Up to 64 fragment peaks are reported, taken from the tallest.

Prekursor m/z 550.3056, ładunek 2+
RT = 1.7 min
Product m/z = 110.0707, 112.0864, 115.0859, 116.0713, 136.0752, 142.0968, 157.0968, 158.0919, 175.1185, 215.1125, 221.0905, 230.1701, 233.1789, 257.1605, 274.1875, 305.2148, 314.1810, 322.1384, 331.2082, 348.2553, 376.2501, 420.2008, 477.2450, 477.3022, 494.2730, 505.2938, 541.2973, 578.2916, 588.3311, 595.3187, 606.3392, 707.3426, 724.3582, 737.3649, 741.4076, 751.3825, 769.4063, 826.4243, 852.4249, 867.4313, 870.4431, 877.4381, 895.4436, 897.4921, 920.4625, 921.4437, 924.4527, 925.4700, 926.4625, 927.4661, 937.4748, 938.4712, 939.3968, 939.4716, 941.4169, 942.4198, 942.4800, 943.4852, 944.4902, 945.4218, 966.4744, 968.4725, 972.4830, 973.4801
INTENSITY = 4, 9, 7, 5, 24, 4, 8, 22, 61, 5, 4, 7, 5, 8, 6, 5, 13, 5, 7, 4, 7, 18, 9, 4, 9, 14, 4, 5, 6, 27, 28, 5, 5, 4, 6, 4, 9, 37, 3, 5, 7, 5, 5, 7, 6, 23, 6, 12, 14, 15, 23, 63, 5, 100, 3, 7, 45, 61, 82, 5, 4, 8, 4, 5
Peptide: [TMTpro]-AETYGVR
Reliability: secure
Other candidates: none
Modified residues: a TMTpro tag on the N-terminus
Elemental formula: C42[13C]7H79N11[15N]2O15
Calculated monoisotopic mass: 1098.5994 Da
Mass error: -2.5 ppm
Matched intensity: 36%
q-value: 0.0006
Protein: Transgelin-3 (TAGLN3, Q9UI15)
Ions assigned: 175.1185 [y1], 274.1875 [y2], 331.2082 [y3], 494.2730 [y4], 595.3187 [y5], 724.3582 [y6], 376.2501 [b1], 505.2938 [b2], 606.3392 [b3], 769.4063 [b4], 826.4243 [b5], 158.0919 [y1-NH3], 257.1605 [y2-NH3], 314.1810 [y3-NH3], 477.2450 [y4-NH3], 578.2916 [y5-NH3], 707.3426 [y6-NH3], 588.3311 [b3-H2O], 348.2553 [a1], 477.3022 [a2], 741.4076 [a4], 541.2973 [parent-H2O++], 322.1384 [int TYG], 112.0864 [immonium R-NH3], 136.0752 [immonium Y], 305.2148 [intact tag]

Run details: The material is from Homo sapiens. Sample details: run type: fraction series; material: spinal cord tissue; extract: high-pH reversed-phase peptide fraction; fraction: 55. The proteins were cleaved with trypsin. Fragment spectra were generated by HCD and measured on Orbitrap Astral.